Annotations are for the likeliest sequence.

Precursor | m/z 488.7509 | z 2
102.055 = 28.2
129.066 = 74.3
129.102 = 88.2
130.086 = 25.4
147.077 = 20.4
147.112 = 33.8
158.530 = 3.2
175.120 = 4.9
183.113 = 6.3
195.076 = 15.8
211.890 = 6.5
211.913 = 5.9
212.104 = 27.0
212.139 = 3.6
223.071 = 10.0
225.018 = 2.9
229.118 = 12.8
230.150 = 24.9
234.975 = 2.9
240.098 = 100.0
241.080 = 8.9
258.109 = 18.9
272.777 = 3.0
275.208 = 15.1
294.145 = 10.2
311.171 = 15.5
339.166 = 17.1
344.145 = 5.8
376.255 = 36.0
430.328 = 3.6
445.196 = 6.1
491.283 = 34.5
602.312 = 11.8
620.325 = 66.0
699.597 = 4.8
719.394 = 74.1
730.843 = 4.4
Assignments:
b2-H2O 240.098
y1-H2O 129.102
y6 719.394
y5 620.325
y3 376.255
y4 491.283
y1 147.112
a1 102.055
y1-NH3 130.086
int TK 230.150
b2 258.109
b3-H2O 339.166
y2 275.208
int VE 229.118
y5-H2O 602.312
b2-NH3 241.080
int VEDT 445.196
int VED 344.145
int TK-H2O 212.139
Top candidate: EQVEDTKK [0.99]
PTMs: none
Molecular formula: C40H69N11O17
Precursor mass error: -0.0 ppm
Matched intensity: 73%
Backbone bonds with an ion: 6 of 7
From protein: Negative regulator of genetic competence ClpC/MecB (clpC, P37571)
Protein positions: 451-458
Order not fixed by the main ion series: E1-Q2

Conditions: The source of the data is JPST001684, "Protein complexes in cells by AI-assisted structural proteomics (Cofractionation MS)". Sample source (organism): Bacillus subtilis subsp. subtilis str. 168. The sample: strain: 168. Digestion enzyme: trypsin. Source instrument: Q Exactive.